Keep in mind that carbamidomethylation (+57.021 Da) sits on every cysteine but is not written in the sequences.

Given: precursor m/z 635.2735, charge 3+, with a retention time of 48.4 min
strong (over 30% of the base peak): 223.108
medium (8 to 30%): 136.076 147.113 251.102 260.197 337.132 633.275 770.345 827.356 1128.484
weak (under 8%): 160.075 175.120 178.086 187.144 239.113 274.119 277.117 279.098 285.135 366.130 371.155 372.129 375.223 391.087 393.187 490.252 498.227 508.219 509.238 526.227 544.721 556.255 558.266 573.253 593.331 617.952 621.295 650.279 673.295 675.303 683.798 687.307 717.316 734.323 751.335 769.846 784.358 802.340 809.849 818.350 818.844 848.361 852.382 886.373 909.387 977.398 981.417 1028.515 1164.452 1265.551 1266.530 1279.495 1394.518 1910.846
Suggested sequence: SYDATTHFETTCN(+0.98)DIK
Match probability: 99%
PTMs: deamidation on N13
Calculated monoisotopic mass: 1902.7942 Da
Share of listed intensity explained: 72%
Bonds covered: 14 of 15
Neutral mass: 1902.799 Da
Peak labels:
- imm(Y), 136.076
- y1, 147.113
- a2, 223.108
- internal TH, 239.113
- b2, 251.102
- y2, 260.197
- internal FE, 277.117
- internal YD, 279.098
- internal HF, 285.135
- b3, 366.130
- y3, 375.223
- y4, 490.252
- y10^2, 633.275
- y5, 650.279
- y11^2, 683.798
- y12^2, 734.323
- y6, 751.335
- y13^2, 769.846
- y13^2 M+1, 770.345
- y14-H2O^2, 818.350
- y14-NH3^2, 818.844
- y14^2, 827.356
- y7, 852.382
- y8, 981.417
- y9, 1128.484
- y10, 1265.551

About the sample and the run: Organism(s): Homo sapiens. Conditions of this sample: material: peripheral blood mononuclear cell nuclear extract; treatment: none (nuclear proteome); extract: nuclear extract, FASP digest; method: label-free, SAX fractionation; fraction: SAX pH 4. Peptide fragmentation: HCD.